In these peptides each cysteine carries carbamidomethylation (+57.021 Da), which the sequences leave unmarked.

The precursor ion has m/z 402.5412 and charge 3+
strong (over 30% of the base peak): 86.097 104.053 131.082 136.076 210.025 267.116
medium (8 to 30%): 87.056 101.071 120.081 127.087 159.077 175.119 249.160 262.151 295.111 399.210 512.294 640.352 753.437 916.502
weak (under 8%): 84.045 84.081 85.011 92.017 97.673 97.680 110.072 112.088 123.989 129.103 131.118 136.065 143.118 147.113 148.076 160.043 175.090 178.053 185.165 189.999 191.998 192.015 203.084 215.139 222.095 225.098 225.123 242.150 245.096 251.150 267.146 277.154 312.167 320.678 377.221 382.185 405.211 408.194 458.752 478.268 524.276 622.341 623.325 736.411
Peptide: SAMYLQIHSR
Estimated probability: 0.99
Formula: C52H84N16O15S; Theoretical neutral mass: 1204.6023 Da; Share of listed intensity explained: 77%; Backbone bonds with an ion: 8 of 9; Observed mass: 1204.602 Da
Peak assignments:
ion	m/z
Imm-Q-NH3	84.045
Imm-L/I	86.097
Imm-Q	101.071
Imm-M	104.053
Imm-H	110.072
Imm-R-NH3	112.088
a_2	131.082
Imm-Y	136.076
b_2	159.077
internal AM-CO	175.090
y_1	175.119
internal AM	203.084
internal HS	225.098
internal LQ	242.150
internal YL-CO	249.160
internal IH	251.150
y_2	262.151
internal MY-CO	267.116
internal YL	277.154
internal MY	295.111
y_5-NH3++	312.167
y_5++	320.678
y_6++	377.221
y_3-NH3	382.185
y_3	399.210
internal YLQ	405.211
internal MYL	408.194
y_7++	458.752
y_4	512.294
y_8++	524.276
y_5-H2O	622.341
y_5-NH3	623.325
y_5	640.352
y_6-NH3	736.411
y_6	753.437
y_7	916.502

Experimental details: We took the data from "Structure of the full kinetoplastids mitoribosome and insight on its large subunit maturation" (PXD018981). Organisms in this study: Leishmania tarentolae and Trypanosoma cruzi cruzi. enzyme=trypsin. Instrument: Q Exactive (fragmentation by HCD).